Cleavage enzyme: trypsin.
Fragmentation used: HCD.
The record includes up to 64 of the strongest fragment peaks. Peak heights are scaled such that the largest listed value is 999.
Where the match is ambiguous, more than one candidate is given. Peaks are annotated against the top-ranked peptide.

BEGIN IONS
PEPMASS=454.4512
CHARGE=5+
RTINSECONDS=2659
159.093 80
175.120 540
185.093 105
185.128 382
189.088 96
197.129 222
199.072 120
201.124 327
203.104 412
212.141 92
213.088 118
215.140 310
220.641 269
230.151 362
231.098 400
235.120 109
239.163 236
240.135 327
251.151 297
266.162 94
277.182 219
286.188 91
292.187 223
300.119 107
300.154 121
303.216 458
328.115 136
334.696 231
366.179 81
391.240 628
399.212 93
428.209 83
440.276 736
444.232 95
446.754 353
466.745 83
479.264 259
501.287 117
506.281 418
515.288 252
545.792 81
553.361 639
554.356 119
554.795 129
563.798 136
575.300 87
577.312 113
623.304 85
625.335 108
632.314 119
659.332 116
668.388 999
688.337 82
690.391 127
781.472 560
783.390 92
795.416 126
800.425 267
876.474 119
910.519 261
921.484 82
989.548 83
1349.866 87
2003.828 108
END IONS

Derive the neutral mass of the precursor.
From (m/z − 1.00728) × 5 we get 2267.220 Da.

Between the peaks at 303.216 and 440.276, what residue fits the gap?
The peaks are 137.060 apart, matching histidine (H) with residue mass 137.059.

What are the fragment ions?
175.120 y1, 303.216 y2, 440.276 y3, 220.641 y3 2+, 553.361 y4, 277.182 y4 2+, 185.128 y4 3+, 668.388 y5, 334.696 y5 2+, 781.472 y6, 391.240 y6 2+, 910.519 y7, 506.281 y8 2+, 563.798 y9 2+, 230.151 b2, 659.332 b6, 515.288 b9 2+, 286.188 y2-NH3, 446.754 y7-H2O 2+, 554.795 y9-H2O 2+, 212.141 b2-H2O, 203.104 internal TE-CO, 213.088 internal TE-H2O, 231.098 internal TE, 251.151 internal LH, 266.162 internal HK, 366.179 internal DLH, 479.264 internal LDLH

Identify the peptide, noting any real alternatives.
TKTEAQKELLDTELDLHKR
Match probability: 0.99
Close rivals: nothing close

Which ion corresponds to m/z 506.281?
m/z 506.281 is y8 2+: the last 8 residues (TELDLHKR), charge 2+.

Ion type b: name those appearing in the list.
b2, b6 and b9.